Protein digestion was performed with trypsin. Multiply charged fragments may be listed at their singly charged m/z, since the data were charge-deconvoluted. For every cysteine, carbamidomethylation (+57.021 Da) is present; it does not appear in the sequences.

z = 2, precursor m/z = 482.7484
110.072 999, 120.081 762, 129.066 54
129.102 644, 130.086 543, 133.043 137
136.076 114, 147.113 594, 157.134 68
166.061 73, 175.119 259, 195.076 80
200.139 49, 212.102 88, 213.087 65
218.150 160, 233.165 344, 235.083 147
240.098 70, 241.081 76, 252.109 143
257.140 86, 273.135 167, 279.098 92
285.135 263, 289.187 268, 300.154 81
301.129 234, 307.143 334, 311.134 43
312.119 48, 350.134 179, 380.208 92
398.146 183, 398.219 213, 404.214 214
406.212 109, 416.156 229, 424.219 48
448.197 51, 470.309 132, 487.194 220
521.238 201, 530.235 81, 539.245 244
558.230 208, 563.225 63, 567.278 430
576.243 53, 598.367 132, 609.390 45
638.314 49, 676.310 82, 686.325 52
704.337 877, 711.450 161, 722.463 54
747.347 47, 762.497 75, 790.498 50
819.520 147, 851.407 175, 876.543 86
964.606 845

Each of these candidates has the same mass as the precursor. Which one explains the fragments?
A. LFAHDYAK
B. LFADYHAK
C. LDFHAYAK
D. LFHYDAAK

Candidate D, LFHYDAAK. The b and y ions that match come to 5 for A, 5 for B, 4 for C and 10 for D.

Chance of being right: 0.99
Fragment annotation: 110.072 = imm. H | 704.337 = y6 | 120.081 = imm. F | 129.102 = y1-H2O | 147.113 = y1 | 130.086 = y1-NH3 | 567.278 = y5 | 233.165 = a2 | 289.187 = y3 | 285.135 = FH internal | 301.129 = HY internal | 416.156 = HYD internal | 487.194 = HYDA internal | 404.214 = y4 | 398.219 = b3 | 350.134 = YDA internal | 851.407 = y7 | 273.135 = HY-CO internal | 218.150 = y2 | 136.076 = imm. Y | 380.208 = b3-H2O | 279.098 = YD internal | 257.140 = FH-CO internal | 676.310 = b5 | 563.225 = FHYD internal | 686.325 = y6-H2O | 448.197 = FHY internal | 200.139 = y2-H2O | 747.347 = b6